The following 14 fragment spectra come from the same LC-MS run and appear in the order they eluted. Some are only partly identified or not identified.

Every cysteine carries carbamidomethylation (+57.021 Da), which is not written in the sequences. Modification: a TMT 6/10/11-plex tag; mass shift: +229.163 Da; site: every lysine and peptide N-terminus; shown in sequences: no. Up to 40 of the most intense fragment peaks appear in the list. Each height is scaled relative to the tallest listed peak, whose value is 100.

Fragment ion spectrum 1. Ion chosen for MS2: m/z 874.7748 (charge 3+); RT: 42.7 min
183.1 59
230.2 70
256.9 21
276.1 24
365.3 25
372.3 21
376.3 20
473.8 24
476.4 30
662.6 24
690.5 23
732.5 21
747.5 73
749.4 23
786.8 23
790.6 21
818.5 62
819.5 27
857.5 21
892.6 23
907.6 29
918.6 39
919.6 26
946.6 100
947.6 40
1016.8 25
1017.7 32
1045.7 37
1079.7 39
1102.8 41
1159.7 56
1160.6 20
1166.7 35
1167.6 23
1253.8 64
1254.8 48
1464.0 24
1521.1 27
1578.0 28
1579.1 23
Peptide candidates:
- ASASGSGAQVGGPISSGS[Formyl]SASSVTVTR (prob. 0.50)
- ASASGSGAQVGGPISS[Formyl]GSSASSVTVTR (prob. 0.15)
- ASASGSGAQVGGPISSGSS[Formyl]ASSVTVTR (prob. 0.15)
Localization is not certain.
What each peak is under the best match:
y_2+ 276.1
b_9++ 473.8
y_4+ 476.4
y_6+ 662.6
b_6+ 690.5
y_15++ 732.5
b_7+ 747.5
y_7+ 749.4
a_8+ 790.6
b_8+ 818.5
b_8+ 13C 819.5
y_9+ 907.6
b_9+ 946.6
b_9+ 13C 947.6
a_10+ 1017.7
b_10+ 1045.7
y_11+ 1079.7
b_11+ 1102.8
b_12+ 1159.7
b_12+ 13C 1160.6
y_12+ 1166.7
y_12+ 13C 1167.6
y_13+ 1253.8
y_13+ 13C 1254.8
y_15+ 1464.0
y_16+ 1521.1
y_17+ 1578.0
y_17+ 13C 1579.1

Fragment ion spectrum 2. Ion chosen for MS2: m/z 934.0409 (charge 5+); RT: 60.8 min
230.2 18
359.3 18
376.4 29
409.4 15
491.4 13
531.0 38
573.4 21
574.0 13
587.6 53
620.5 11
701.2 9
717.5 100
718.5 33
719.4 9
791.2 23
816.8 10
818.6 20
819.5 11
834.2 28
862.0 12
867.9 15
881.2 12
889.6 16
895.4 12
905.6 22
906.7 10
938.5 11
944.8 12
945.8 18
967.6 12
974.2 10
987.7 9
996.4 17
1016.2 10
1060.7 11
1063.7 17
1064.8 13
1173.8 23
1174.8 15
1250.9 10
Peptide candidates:
- KDDENIPMETEETHLEETTESQQNGEEGTSTPEDK selected as M+1 (prob. 0.75)
- KDDENIPMETEETHLEETTESQQN[Deamidated]GEEGTSTPEDK (prob. 0.05)
Taxon: Homo sapiens
What each peak is under the best match:
y_4++ or y_1-NH3+ 359.3
y_1+ 376.4
b_3++ 409.4
y_2+ 491.4
b_5++ 531.0
b_1+ or b_6++ 587.6
y_3+ 620.5
y_4+ 717.5
y_4+ 13C 718.5
b_10++ 816.8
y_5+ 818.6
y_5+ 13C 819.5
b_18+++ 867.9
b_11++ 881.2
y_6+ 905.6
y_6+ 13C 906.7
b_12++ 945.8
b_13++ 996.4
b_22+++ 1016.2
b_5+ 1060.7
y_8+ 1063.7
b_6+ 1173.8
b_6+ 13C 1174.8

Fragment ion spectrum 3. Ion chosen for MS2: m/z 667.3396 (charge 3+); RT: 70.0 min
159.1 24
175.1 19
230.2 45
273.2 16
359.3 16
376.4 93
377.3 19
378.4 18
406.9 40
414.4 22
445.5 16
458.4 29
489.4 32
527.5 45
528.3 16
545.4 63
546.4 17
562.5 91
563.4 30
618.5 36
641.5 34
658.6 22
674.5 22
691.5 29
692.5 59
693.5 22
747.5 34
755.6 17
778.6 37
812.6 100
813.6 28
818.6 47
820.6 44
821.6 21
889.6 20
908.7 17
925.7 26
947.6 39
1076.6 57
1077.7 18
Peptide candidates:
- EVSFQS[Formyl]TGESEWK (prob. 0.65)
- EVSFQST[Formyl]GESEWK (prob. 0.20)
Localization is not certain.
Taxon: Homo sapiens
What each peak is under the best match:
immonium W 159.1
b_1+ 359.3
y_1+ 376.4
y_1+ 13C 377.3
b_2+ 458.4
b_3+ 545.4
b_3+ 13C 546.4
y_2+ 562.5
y_2+ 13C 563.4
b_4-H2O+ or y_3-NH3+ 674.5
y_3+ 691.5
b_4+ 692.5
b_4+ 13C 693.5
y_4+ 778.6
b_5+ 820.6
y_5-H2O+ 889.6

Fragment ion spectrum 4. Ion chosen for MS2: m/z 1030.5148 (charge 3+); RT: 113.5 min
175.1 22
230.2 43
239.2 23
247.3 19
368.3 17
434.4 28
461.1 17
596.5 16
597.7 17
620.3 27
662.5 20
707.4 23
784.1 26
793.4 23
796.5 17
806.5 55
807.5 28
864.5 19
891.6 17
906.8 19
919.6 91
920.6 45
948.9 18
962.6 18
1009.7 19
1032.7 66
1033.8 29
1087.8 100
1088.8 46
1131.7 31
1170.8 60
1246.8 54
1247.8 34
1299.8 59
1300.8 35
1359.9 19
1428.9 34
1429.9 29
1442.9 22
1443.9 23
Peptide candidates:
- W[Dioxidation]GDSVLLVDLTHEEM[Oxidation]PQSIVEATSR (prob. 0.85)
Formula: C130[13C]4H214N33[15N]O47S
Taxon: Homo sapiens
Order taken from the database: W1-D3, T11-M15, P16-I19, V20-E21, A22-S24
What each peak is:
y_1+ 175.1
y_4+ 434.4
b_3+ 620.3
y_6+ 662.5
b_4+ 707.4
b_5+ 806.5
b_5+ 13C 807.5
a_6+ 891.6
b_6+ 919.6
b_6+ 13C 920.6
b_7+ 1032.7
b_7+ 13C 1033.8
y_10+ 1087.8
y_10+ 13C 1088.8
b_8+ 1131.7
b_9+ 1246.8
b_9+ 13C 1247.8
b_10+ 1359.9
b_11-H2O+ 1442.9

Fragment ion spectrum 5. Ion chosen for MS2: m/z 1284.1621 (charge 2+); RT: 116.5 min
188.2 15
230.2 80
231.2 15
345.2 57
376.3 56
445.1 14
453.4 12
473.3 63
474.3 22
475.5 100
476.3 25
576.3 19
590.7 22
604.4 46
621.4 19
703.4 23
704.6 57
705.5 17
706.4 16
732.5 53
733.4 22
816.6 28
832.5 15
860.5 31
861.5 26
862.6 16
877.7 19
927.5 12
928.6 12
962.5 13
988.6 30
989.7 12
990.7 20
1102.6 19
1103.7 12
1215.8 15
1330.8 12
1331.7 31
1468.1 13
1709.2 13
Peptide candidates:
- DQMQQQLNDYEQLLDVK selected as M+1 (prob. 0.65)
- DQMQQQ[Deamidated]LNDYEQLLDVK (prob. 0.05)
- DQMQQ[Deamidated]QLNDYEQLLDVK (prob. 0.05)
What each peak is under the best match:
b_1+ 345.2
y_1+ 376.3
a_2+ 445.1
b_2+ 473.3
b_2+ 13C 474.3
y_2+ 475.5
y_2+ 13C 476.3
a_3+ 576.3
y_3+ 590.7
b_3+ 604.4
y_4+ 703.4
a_4+ 704.6
b_4+ 732.5
b_4+ 13C 733.4
y_5+ 816.6
a_5+ 832.5
b_5+ 860.5
y_6-NH3+ 927.5
b_6+ 988.6
b_6+ 13C 989.7
b_8+ 1215.8
b_9+ 1330.8

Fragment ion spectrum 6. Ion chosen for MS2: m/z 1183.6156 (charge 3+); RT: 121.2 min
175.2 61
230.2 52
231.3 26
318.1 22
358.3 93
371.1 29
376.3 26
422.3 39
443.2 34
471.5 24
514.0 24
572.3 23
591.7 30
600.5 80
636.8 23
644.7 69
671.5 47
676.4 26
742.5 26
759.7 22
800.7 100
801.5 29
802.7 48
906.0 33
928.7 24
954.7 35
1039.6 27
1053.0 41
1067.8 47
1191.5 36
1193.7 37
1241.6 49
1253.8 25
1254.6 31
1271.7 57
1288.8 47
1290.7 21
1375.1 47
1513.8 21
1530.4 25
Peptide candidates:
- QLEAEPGLPPVQPVFITVDPERDDVEAMAR selected as M+1 (prob. 0.90)
Formula: C154[13C]4H252N39[15N]O50S
Taxon: Homo sapiens
Order taken from the database: P6-G7, P9-I16, T17-D19, E21-D24, V25-A29
What each peak is:
y_1+ 175.2
b_1+ 358.3
b_2+ 471.5
a_3+ 572.3
b_3+ 600.5
b_4+ 671.5
y_6+ 676.4
b_5+ 800.7
b_5+ 13C 801.5
y_14++ 802.7
b_7+ 954.7
a_8+ 1039.6
b_8+ 1067.8
y_10+ 1191.5
y_22++ 1241.6
y_11+ 1288.8
y_25++ 1375.1
y_28-H2O++ 1530.4

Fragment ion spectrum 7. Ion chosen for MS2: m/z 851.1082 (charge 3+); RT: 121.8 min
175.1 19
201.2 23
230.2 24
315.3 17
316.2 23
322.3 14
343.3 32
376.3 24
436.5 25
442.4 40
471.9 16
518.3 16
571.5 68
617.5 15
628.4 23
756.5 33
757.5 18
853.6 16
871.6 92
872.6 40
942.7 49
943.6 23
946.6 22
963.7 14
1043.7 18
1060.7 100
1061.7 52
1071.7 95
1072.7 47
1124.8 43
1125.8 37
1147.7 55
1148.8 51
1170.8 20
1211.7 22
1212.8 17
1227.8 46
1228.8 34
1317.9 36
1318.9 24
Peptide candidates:
- IVEGQDAEVGLSPW[Dioxidation]QVM[Oxidation]LFR (prob. 0.80)
What each peak is:
y_1+ 175.1
y_2+ 322.3
b_1+ 343.3
b_6++ 436.5
b_2+ 442.4
b_7++ 471.9
b_3+ 571.5
b_4+ 628.4
b_5+ 756.5
b_5+ 13C 757.5
b_6-H2O+ 853.6
b_6+ 871.6
b_6+ 13C 872.6
b_7+ 942.7
b_7+ 13C 943.6
a_8+ 1043.7
b_8+ 1071.7
b_8+ 13C 1072.7
y_8+ 1124.8
y_8+ 13C 1125.8
b_9+ 1170.8
y_9+ 1211.7
y_9+ 13C 1212.8
b_10+ 1227.8
b_10+ 13C 1228.8

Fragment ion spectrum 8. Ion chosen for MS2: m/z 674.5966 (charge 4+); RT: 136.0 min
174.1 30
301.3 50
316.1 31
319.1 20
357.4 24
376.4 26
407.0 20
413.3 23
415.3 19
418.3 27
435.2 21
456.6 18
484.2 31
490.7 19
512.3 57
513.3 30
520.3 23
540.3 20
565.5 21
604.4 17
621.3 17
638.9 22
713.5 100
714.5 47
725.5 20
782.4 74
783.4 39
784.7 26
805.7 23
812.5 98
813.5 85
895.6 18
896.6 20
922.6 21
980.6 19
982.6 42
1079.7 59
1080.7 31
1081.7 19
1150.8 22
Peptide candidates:
- APPW[Dioxidation]VPAM[Oxidation]GFTLAPSLGCFVGSR (prob. 0.85)
Formula: C120[13C]4H188N29[15N]O33S2
Taxon: Homo sapiens
Order taken from the database: P2-W4, P6-A7, M8-L12, G21-R23
What each peak is:
b_1+ 301.3
y_3+ 319.1
b_4++ 357.4
b_5++ 407.0
y_4+ 418.3
y_10++ 540.3
y_5+ 565.5
b_4+ 713.5
b_4+ 13C 714.5
y_6+ 725.5
y_7+ 782.4
y_7+ 13C 783.4
b_5+ 812.5
y_8+ 895.6
b_7+ 980.6
y_9+ 982.6
y_10+ 1079.7
y_10+ 13C 1080.7
y_11+ 1150.8

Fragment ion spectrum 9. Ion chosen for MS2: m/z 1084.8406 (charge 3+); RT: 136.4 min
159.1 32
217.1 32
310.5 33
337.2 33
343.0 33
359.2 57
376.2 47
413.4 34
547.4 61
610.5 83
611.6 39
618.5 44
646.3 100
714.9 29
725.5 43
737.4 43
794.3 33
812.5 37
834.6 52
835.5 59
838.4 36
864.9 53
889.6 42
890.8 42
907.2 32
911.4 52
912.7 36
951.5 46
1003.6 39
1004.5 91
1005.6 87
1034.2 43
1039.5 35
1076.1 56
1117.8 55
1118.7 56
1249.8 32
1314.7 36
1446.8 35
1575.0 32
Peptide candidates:
- ADMVNEDLLSDGTSENESGFWDSFK selected as M+1 (prob. 0.85)
Formula: C135[13C]8H213N31[15N]2O51S
Taxon: Homo sapiens
Order taken from the database: A1-M3, N5-E6, L9-S14, E15-F20, S23-F24
What each peak is:
immonium W 159.1
y_1+ 376.2
b_3+ 547.4
y_3+ 610.5
y_3+ 13C 611.6
b_4+ 646.3
y_4+ 725.5
b_6+ 889.6
y_5+ 911.4
b_7+ 1004.5
b_8+ 1117.8
y_11+ 1575.0

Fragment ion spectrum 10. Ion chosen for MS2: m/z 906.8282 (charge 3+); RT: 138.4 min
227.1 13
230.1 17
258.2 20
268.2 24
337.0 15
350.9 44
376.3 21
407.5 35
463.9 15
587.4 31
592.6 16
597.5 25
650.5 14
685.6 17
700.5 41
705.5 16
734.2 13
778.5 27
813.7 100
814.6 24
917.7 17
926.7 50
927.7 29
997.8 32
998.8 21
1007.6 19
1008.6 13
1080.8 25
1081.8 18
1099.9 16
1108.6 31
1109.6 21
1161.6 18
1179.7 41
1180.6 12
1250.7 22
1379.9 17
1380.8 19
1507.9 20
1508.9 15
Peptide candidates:
- TQQLLLATLQEAATTQENVAW[Trp->Kynurenin]R (prob. 0.80)
What each peak is:
b_4++ 350.9
b_5++ 407.5
b_6++ 463.9
b_3+ 587.4
b_4+ 700.5
y_6+ 778.5
b_5+ 813.7
b_5+ 13C 814.6
b_6+ 926.7
b_6+ 13C 927.7
b_7+ 997.8
b_7+ 13C 998.8
y_8+ 1007.6
y_8+ 13C 1008.6
b_8-H2O+ 1080.8
b_8-H2O+ 13C 1081.8
y_9+ 1108.6
y_9+ 13C 1109.6
y_10-H2O+ 1161.6
y_10+ 1179.7
y_10+ 13C 1180.6
y_11+ 1250.7
y_12+ 1379.9
y_13+ 1507.9
y_13+ 13C 1508.9

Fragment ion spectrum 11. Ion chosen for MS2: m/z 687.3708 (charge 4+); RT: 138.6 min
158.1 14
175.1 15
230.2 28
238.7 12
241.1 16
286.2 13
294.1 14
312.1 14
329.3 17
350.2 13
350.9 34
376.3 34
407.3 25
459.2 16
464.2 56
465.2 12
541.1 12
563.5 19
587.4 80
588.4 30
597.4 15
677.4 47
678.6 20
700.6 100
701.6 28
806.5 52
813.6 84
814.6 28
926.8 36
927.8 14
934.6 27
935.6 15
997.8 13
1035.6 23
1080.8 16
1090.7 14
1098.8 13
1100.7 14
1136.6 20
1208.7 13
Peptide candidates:
- TQQLLLATLQEAATTQENVAW[Dioxidation]R (prob. 0.90)
Formula: C116[13C]4H197N32[15N]O40
Taxon: Homo sapiens
Order taken from the database: L9-A13, A20-W21
What each peak is:
y_1+ 175.1
b_4++ 350.9
y_2-NH3+ 376.3
b_5++ 407.3
y_3+ 464.2
y_3+ 13C 465.2
y_4+ 563.5
b_3+ 587.4
b_3+ 13C 588.4
y_5+ 677.4
y_5+ 13C 678.6
b_4+ 700.6
b_4+ 13C 701.6
y_6+ 806.5
b_5+ 813.6
b_5+ 13C 814.6
b_6+ 926.8
b_6+ 13C 927.8
y_7+ 934.6
y_7+ 13C 935.6
b_7+ 997.8
y_8+ 1035.6
y_19++ or b_8-H2O+ 1080.8
b_8+ 1098.8
y_9+ 1136.6
y_21++ 1208.7

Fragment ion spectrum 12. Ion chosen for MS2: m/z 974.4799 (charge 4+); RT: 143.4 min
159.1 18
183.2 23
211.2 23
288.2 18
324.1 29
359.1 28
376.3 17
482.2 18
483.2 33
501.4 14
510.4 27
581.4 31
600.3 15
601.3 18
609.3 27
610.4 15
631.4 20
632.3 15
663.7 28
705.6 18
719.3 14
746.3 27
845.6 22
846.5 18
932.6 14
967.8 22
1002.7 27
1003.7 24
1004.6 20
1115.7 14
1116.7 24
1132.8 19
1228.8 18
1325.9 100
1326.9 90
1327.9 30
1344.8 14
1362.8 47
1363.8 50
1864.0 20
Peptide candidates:
- DEQDGASAETEPW[Trp->Kynurenin]AAAVPPEWVPIIQQDIQSQR (prob. 0.25)
- DEQDGASAETEPWAAAVPPEW[Trp->Kynurenin]VPIIQQDIQSQR (prob. 0.10)
Localization is not certain.
What each peak is under the best match:
y_4-NH3+ 501.4
y_5+ 631.4
y_11++ 663.7
b_6+ 845.6
b_7+ 932.6
y_16++ 967.8
y_8+ 1002.7
y_9+ 1115.7
b_9+ 1132.8
y_10+ 1228.8
y_11+ 1325.9
y_11+ 13C 1326.9
b_11-H2O+ 1344.8
b_11+ 1362.8
b_11+ 13C 1363.8

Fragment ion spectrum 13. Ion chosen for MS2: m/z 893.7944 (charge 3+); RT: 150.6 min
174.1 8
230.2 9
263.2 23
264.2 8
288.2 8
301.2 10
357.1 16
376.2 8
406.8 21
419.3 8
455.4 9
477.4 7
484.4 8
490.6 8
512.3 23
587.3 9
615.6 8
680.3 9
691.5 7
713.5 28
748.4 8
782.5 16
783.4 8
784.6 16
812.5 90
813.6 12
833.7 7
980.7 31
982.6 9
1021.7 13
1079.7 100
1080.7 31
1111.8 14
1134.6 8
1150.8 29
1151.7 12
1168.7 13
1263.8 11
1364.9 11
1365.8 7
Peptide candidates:
- APPW[Dioxidation]VPAMGFTLAPSLGCFVGSR (prob. 0.80)
What each peak is:
b_1+ or y_3-H2O+ 301.2
b_6++ 455.4
b_3-H2O+ 477.4
b_4+ 713.5
y_7+ 782.5
y_7+ 13C 783.4
a_5+ 784.6
b_5+ 812.5
b_5+ 13C 813.6
b_7+ 980.7
y_9+ 982.6
y_10+ 1079.7
y_10+ 13C 1080.7
b_8+ 1111.8
y_11+ or b_9-H2O+ 1150.8
b_9+ 1168.7
y_12+ 1263.8
y_13+ 1364.9
y_13+ 13C 1365.8

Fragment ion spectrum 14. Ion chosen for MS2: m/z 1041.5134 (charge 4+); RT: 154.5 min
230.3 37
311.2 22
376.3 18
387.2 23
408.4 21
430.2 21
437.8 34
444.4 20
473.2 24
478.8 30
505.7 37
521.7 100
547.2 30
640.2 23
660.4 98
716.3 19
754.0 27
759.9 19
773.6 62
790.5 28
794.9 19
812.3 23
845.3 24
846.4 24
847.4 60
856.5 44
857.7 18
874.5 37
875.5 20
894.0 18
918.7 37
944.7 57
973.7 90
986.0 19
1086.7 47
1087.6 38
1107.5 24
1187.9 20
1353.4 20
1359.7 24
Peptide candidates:
- DDSIITVLTGN[Deamidated]GDYYSSGNDLTNFTDIPPGGVEEK (prob. 0.70)
- DDSIITVLTGNGDYYSSGNDLTNFTDIPPGGVEEK selected as M+1 (prob. 0.10)
- DDSIITVLTGNGDYYSSGN[Deamidated]DLTNFTDIPPGGVEEK (prob. 0.05)
- DDSIITVLTGNGDYYSSGNDLTN[Deamidated]FTDIPPGGVEEK (prob. 0.05)
The 1 Da shift has two readings: isotope or deamidation.
Taxon: Homo sapiens
What each peak is under the best match:
y_1+ 376.3
y_7++ 473.2
y_8++ 521.7
b_3+ 547.2
b_4+ 660.4
y_12++ 759.9
b_5+ 773.6
y_5+ 790.5
y_6+ 847.4
b_6-H2O+ 856.5
b_6-H2O+ 13C 857.7
b_6+ 874.5
b_6+ 13C 875.5
y_7+ 944.7
b_7+ 973.7
b_8+ 1086.7
b_8+ 13C 1087.6
b_9+ 1187.9
b_11+ 1359.7

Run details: Organism of origin: Homo sapiens. Proteolysis was carried out with trypsin. Recorded with HCD fragmentation (instrument: Orbitrap Fusion). Fragment m/z values are accurate only to about 0.5.